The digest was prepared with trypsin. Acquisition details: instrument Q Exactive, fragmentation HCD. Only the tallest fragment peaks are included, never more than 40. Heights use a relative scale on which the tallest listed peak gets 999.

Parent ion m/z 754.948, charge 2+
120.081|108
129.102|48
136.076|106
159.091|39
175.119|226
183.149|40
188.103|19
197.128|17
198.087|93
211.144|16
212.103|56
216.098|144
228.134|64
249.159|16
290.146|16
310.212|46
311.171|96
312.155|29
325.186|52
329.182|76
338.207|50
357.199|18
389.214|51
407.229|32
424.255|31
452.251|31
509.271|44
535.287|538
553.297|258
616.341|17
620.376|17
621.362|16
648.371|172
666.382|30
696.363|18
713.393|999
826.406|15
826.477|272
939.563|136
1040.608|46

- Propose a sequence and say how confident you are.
  QLINTLIPNIVDR
Assignment confidence: secure, 99%
Next best: nothing close

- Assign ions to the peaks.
  m/z 713.393: y6
m/z 826.477: y7
m/z 553.297: b5-NH3
m/z 175.119: y1
m/z 216.098: int. NT
m/z 939.563: y8
m/z 311.171: int. INT-H2O
m/z 198.087: int. NT-H2O
m/z 329.182: int. INT
m/z 228.134: int. IN
m/z 212.103: int. PN
m/z 325.186: int. IPN
m/z 389.214: y3
m/z 338.207: b3-NH3
m/z 1040.608: y9
m/z 183.149: int. IP-CO
m/z 452.251: b4-NH3
m/z 424.255: int. PNIV
m/z 666.382: b6-NH3
m/z 188.103: int. NT-CO
m/z 696.363: y6-NH3
m/z 357.199: y6 2+
m/z 616.341: y5
m/z 290.146: y2
m/z 211.144: int. IP

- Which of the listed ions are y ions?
  y1, y2, y3, y5, y6, y7, y8 and y9.

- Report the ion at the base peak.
  Assignment for m/z 713.393: y6, i.e. the last 6 residues (PNIVDR), charge 1+.